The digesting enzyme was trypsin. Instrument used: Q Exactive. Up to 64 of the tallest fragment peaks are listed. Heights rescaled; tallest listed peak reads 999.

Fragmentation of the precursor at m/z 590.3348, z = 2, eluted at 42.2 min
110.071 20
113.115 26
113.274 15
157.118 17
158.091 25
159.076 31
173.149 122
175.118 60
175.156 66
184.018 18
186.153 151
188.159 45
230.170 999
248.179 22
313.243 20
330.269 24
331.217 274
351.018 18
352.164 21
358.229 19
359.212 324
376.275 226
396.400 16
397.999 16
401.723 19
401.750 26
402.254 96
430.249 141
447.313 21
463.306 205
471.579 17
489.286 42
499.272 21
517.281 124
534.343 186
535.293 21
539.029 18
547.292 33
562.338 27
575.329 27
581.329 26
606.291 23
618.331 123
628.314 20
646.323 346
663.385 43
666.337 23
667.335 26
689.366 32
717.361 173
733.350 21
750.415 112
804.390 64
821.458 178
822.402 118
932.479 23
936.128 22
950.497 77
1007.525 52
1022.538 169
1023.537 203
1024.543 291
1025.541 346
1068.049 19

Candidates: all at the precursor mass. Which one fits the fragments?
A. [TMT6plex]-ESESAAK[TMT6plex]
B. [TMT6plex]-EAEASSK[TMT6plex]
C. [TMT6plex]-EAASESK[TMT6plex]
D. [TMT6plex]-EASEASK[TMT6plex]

Answer: D
A count of matched b and y ions gives 6 for A, 8 for B, 8 for C and 12 for D.

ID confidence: 0.99
Fragment matches: 159.076 is internal AS | 230.170 is cleaved tag | 331.217 is a1+ | 359.212 is b1+ | 376.275 is y1+ | 402.254 is a2+ | 430.249 is b2+ | 463.306 is y2+ | 489.286 is a3+ | 499.272 is b3-H2O+ | 517.281 is b3+ | 534.343 is y3+ | 581.329 is p-H2O++ | 618.331 is a4+ | 628.314 is b4-H2O+ | 646.323 is b4+ | 663.385 is y4+ | 689.366 is a5+ | 717.361 is b5+ | 750.415 is y5+ | 804.390 is b6+ | 821.458 is y6+